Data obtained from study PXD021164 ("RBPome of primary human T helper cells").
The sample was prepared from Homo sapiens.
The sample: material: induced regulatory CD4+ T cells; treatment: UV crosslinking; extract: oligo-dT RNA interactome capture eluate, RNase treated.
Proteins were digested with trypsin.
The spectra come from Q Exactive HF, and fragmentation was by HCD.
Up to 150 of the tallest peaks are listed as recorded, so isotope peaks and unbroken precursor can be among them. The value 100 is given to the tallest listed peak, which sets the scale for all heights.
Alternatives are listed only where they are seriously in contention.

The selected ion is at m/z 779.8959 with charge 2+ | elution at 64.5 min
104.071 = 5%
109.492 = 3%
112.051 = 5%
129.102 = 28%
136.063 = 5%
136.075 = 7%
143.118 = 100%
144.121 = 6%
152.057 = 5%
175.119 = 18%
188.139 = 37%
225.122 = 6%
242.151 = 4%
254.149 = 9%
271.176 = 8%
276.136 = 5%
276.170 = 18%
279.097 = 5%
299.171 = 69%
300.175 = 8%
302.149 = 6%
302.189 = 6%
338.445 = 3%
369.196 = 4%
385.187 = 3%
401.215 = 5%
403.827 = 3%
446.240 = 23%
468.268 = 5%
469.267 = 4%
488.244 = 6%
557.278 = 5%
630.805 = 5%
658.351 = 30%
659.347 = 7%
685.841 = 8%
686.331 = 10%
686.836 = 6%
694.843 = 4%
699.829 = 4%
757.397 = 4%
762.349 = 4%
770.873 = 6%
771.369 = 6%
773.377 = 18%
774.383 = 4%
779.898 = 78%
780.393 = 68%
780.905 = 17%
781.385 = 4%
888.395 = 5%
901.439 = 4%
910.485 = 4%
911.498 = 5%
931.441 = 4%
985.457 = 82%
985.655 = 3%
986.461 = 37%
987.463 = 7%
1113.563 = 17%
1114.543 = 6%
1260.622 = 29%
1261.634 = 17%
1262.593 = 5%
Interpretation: [Carbamidomethyl]-IQFKPDDGISPER (prob. 85%)
Calculated monoisotopic mass: 1557.7787 Da | Precursor error: -0.9 ppm | Share of listed intensity explained: 74% | Bonds covered: 9 of 12 | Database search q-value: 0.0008 | Protein match: Far upstream element-binding protein 3 (FUBP3, Q96I24) | Protein positions: 287-299 | Organism: Homo sapiens | Observed mass: 1557.777 Da | Order not shown by the fragments: P5-D6, G8-I9, P11-E12
Identified fragments: 143.118 = a1+, 144.121 = a1+ isotope, 175.119 = y1+, 271.176 = a2+, 276.136 = QF internal, 276.170 = FK internal, 299.171 = b2+, 300.175 = b2+ isotope, 401.215 = y3+, 446.240 = b3+, 488.244 = y4+, 557.278 = y10++, 658.351 = y6+, 685.841 = y12-H2O++, 686.331 = y12-NH3++, 686.836 = y12-NH3++ isotope, 694.843 = y12++, 773.377 = y7+, 774.383 = y7+ isotope, 779.898 = parent++, 780.393 = parent++ isotope, 901.439 = b7+, 985.457 = y9+, 986.461 = y9+ isotope, 987.463 = y9+ 2nd isotope, 1113.563 = y10+, 1260.622 = y11+, 1261.634 = y11+ isotope